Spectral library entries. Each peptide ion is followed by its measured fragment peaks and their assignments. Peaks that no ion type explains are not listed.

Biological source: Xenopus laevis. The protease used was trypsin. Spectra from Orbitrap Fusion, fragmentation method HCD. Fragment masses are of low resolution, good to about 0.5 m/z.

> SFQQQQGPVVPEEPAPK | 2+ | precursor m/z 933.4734
	129.19, 13 [y1-H2O]
	147.15, 4 [y1]
	207.10, 11 [a2]
	244.10, 10 [y2]
	363.08, 11 [b3]
	412.26, 33 [y4]
	491.19, 6 [b4]
	523.27, 8 [y5-H2O]
	541.31, 5 [y5]
	602.25, 9 [b5-NH3]
	619.39, 21 [b5]
	747.39, 11 [b6]
	767.39, 100 [y7]
	768.34, 33 [y7 13C]
	787.25, 7 [b7-NH3]
	866.45, 8 [y8]
	1062.61, 9 [y10]
	1082.52, 6 [b10-NH3]
	1119.63, 30 [y11]
	1120.55, 20 [y11 13C]
	1247.71, 5 [y12]
	1375.73, 5 [y13]
Reliability: 99%

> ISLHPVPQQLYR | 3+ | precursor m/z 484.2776
	136.12, 35 [imm Y]
	175.11, 47 [y1]
	201.11, 29 [b2]
	226.15, 26 [b4++ or y3++]
	320.20, 36 [y2-H2O]
	338.17, 93 [y2]
	402.78, 38 [y6++]
	428.24, 36 [b8-NH3++ or b8-H2O++]
	451.22, 100 [y3 or b4]
	579.27, 72 [y4]
	647.25, 44 [b6]
	648.34, 25 [b6 13C]
	690.35, 27 [y5-NH3]
	707.40, 24 [y5]
	804.37, 64 [y6]
	805.42, 34 [y6 13C]
	872.55, 10 [b8]
	903.48, 7 [y7]
	983.47, 29 [y8-NH3 or b9-NH3]
	1000.48, 58 [y8 or b9]
Reliability: 99%

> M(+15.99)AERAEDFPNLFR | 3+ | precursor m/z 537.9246
	120.18, 30 [imm F]
	158.09, 6 [y1-NH3]
	175.05, 18 [y1]
	191.10, 8 [a2]
	322.11, 15 [y2]
	323.75, 66 [y5++]
	410.21, 11 [b7++]
	435.26, 17 [y3]
	504.05, 10 [b4]
	549.29, 47 [y4]
	550.25, 12 [y4 13C]
	629.29, 11 [y5-NH3]
	646.33, 100 [y5]
	647.34, 37 [y5 13C]
	697.50, 13 [y11++]
	732.90, 22 [y12++]
	793.40, 19 [y6]
	819.29, 66 [b7]
	820.28, 24 [b7 13C]
	908.43, 7 [y7]
	966.37, 17 [b8]
	967.39, 12 [b8 13C]
Reliability: 99%

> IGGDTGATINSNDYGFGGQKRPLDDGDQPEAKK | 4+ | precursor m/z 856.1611
	129.09, 47 [y1-H2O]
	136.09, 18 [imm Y]
	228.16, 14 [b3]
	343.09, 25 [b4]
	416.12, 13 [a5]
	501.15, 19 [b6]
	572.34, 20 [y5 or b7]
	683.32, 13 [y6-NH3]
	879.40, 59 [y24+++]
	917.39, 29 [y25+++]
	920.16, 50 [y17++]
	950.95, 87 [y26+++ or b28+++]
	974.62, 29 [y27+++]
	993.78, 84 [y18++ or y28+++]
	1022.20, 82 [y19++]
	1084.72, 33 [y31+++]
	1103.65, 60 [y20++ or y32+++]
	1262.01, 35 [y23++]
	1318.83, 100 [y24++]
	1375.10, 12 [y25++]
Reliability: 99%

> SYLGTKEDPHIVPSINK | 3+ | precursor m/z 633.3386
	129.06, 100 [y1-H2O]
	136.15, 29 [imm Y]
	147.15, 30 [y1]
	223.06, 47 [a2]
	251.02, 28 [b2]
	261.16, 22 [y2]
	502.90, 64 [y9++]
	558.22, 48 [y5]
	559.26, 19 [y5 13C]
	625.02, 20 [y11++]
	657.39, 38 [y6]
	658.42, 21 [y6 13C]
	767.59, 35 [y14++]
	770.46, 27 [y7]
	894.39, 59 [b8]
	991.47, 7 [b9]
	1004.61, 9 [y9]
Reliability: 99%